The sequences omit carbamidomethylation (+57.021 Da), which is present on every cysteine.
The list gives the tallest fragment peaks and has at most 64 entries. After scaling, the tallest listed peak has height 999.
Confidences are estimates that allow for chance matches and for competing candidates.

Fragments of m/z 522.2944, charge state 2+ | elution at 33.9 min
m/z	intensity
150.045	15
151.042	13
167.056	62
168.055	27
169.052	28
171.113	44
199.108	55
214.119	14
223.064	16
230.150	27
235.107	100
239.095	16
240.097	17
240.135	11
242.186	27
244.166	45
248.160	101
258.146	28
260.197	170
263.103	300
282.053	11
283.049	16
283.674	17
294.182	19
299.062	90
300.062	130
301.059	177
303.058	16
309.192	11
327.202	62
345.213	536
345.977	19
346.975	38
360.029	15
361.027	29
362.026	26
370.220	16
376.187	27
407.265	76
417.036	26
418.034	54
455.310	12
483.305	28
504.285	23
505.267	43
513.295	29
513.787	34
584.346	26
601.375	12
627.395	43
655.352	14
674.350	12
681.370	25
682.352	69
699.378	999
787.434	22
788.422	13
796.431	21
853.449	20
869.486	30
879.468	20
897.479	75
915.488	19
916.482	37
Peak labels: 248.160: y2+ +TK; 345.213: y3+ +P; 788.422: y7+; 370.220: b3+ +RVN; 483.305: b4+ +I; 584.346: b5+ +T; 699.378: b6+ +D; 796.431: b7+ +P; 897.479: b8+ +T; 230.150: y2-H2O+; 327.202: y3-H2O+; 283.674: b5-H2O++; 681.370: b6-H2O+; 682.352: b6-NH3+; 879.468: b8-H2O+; 455.310: a4+; 869.486: a8+; 513.295: precursor-H2O++; 513.787: precursor-NH3++; 171.113: internal-PT-CO; 199.108: internal-PT; 214.119: internal-VN
Candidates, best first:
#1 RVNITDPTK (99%)
Chemical formula: C44H78N14O15
Cleavages seen: 7 of 8
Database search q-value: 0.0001
Source protein: Thiazole synthase (thiG, O67926)
Precursor neutral mass: 1042.574 Da

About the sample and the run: Sample from Aquifex aeolicus. Peptides were produced with trypsin as the protease. Run on Q Exactive, fragmented with HCD.